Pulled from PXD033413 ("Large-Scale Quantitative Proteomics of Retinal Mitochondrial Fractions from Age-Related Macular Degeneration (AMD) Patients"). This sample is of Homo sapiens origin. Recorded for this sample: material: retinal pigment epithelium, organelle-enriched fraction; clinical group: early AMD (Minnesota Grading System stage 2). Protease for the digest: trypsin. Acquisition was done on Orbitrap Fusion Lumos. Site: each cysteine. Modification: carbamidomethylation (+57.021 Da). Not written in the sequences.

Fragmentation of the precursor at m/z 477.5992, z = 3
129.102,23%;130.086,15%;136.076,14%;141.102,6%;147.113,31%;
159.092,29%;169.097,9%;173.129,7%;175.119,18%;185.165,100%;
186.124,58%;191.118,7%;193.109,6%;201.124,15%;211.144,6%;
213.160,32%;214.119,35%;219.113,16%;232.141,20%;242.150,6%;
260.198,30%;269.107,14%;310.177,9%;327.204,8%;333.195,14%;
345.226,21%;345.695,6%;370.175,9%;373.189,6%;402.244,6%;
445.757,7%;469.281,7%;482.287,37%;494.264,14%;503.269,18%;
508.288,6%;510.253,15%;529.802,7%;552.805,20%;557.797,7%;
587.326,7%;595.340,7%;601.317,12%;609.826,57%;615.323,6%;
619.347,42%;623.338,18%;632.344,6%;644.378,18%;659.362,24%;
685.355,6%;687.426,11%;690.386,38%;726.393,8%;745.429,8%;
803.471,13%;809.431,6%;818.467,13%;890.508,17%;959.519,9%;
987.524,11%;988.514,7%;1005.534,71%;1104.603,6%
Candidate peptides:
* IVNVS(+27.99)SLAHHLGR, probability 0.90
Mods: formylation on S5 | Elemental formula: C62H103N21O18 | Monoisotopic mass: 1429.7790 Da | Error: -2.3 ppm | Bond coverage: 12 of 12 | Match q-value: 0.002 | Precursor neutral mass: 1429.776 Da | Residues whose order the peaks leave open: none
What each peak is: 173.129 [int SL-CO], 175.119 [y1+], 185.165 [a2+], 186.124 [int VN-CO], 201.124 [int SL], 213.160 [b2+], 214.119 [int VN], 232.141 [y2+], 310.177 [y5++], 327.204 [b3+], 345.226 [y3+], 345.695 [y6++], 402.244 [y7++], 445.757 [y8++], 482.287 [y4+], 494.264 [y9-H2O++], 503.269 [y9++], 552.805 [y10++], 601.317 [y11-NH3++], 609.826 [y11++], 619.347 [y5+], 659.362 [y12++], 690.386 [y6+], 803.471 [y7+], 890.508 [y8+], 987.524 [y9-H2O+], 988.514 [y9-NH3+], 1005.534 [y9+], 1104.603 [y10+]